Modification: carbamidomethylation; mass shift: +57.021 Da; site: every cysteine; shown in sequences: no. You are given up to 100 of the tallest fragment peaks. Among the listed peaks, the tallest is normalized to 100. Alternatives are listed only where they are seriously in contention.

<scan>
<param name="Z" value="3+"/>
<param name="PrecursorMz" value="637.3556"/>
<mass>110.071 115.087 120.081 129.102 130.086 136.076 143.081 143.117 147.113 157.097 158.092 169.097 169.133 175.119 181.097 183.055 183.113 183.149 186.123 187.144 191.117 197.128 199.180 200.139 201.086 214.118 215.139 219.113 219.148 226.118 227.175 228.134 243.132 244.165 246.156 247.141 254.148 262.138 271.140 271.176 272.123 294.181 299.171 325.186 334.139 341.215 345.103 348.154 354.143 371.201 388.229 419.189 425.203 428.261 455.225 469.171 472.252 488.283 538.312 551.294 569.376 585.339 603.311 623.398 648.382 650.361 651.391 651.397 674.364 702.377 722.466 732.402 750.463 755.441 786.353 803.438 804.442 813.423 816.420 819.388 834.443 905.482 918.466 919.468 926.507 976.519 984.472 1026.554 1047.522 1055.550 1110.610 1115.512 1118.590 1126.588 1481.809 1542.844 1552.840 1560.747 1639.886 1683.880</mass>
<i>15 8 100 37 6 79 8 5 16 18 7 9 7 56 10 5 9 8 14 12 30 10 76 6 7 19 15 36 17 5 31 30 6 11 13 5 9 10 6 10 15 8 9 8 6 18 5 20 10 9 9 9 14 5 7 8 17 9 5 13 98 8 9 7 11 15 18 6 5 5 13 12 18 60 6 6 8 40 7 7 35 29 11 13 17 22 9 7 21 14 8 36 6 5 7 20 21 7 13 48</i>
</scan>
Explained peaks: y1 175.119; y4 488.283; y5 603.311; y6 702.377; y7 816.420; y15 1542.844; b6 538.312; b7 651.391; b8 750.463; y1-NH3 158.092; y2-NH3 271.176; a7 623.398; a8 722.466
Call: GRPGGLLVLGSSNVDEALR - highly likely, 90%
Modified residues: none | Theoretical neutral mass: 1909.0381 Da | Share of listed intensity explained: 11% | Bond coverage: 9 of 18 | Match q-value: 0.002 | Measured neutral mass: 1909.045 Da | Residues the ladder does not order: G1-G4, G5-L6, L9-S12, E16-L18

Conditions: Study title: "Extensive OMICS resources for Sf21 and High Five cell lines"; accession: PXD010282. Species listed for the study: Spodoptera frugiperda and Trichoplusia ni. Conditions of this sample: strain: Sf21; material: cells; extract: tryptic peptides, high pH reversed-phase prefractionated; method: MaxQuant Andromeda peak list, HCD FTMS. Digestion: trypsin. Where isotope peaks gave a fragment's charge, it was converted to its singly charged m/z.